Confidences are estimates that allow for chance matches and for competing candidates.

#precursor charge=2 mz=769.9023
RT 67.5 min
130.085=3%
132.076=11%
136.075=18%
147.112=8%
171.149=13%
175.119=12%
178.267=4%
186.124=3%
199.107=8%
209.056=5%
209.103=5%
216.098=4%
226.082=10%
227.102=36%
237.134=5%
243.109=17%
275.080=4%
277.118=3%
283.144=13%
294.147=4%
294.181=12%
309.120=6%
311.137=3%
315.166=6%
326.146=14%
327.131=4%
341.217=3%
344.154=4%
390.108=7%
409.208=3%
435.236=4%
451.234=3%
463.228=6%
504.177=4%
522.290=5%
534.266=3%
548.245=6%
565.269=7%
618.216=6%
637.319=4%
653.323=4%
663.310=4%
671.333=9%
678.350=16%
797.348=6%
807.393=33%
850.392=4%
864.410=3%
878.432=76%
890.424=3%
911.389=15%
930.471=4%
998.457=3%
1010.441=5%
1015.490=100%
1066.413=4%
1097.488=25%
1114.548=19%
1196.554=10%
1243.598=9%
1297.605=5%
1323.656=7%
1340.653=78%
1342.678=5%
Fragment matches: y1 = 175.119, y4 = 565.269, y5 = 678.350, y6 = 807.393, y7 = 878.432, y8 = 1015.490, y9 = 1114.548, y10 = 1243.598, y11 = 1340.653, y4-NH3 = 548.245, y8-NH3 = 998.457, a2 = 171.149, int(PE-CO) = 199.107, int(HA) = 209.103, int(PE) = 227.102, int(VH) = 237.134, int(FE) = 277.118, int(PEVH) = 463.228, int(PEVHA) = 534.266, int(PEVHAE) = 663.310
Interpretation: VVPEVHAELNFER
Confidence: confident
Modified residues: none; Mass error: +0.8 ppm; Matched intensity: 60%; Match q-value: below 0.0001; Measured neutral mass: 1537.790 Da; Order not fixed by the main ion series: N10-E12

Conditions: The sample: organism: Cuerna striata; material: spermatostyles (pooled from several males); extract: SDS-PAGE gel slice, in-gel tryptic digest; fraction: gel slice 2. The enzyme used for digestion was trypsin. Acquisition was done on Orbitrap Fusion Lumos.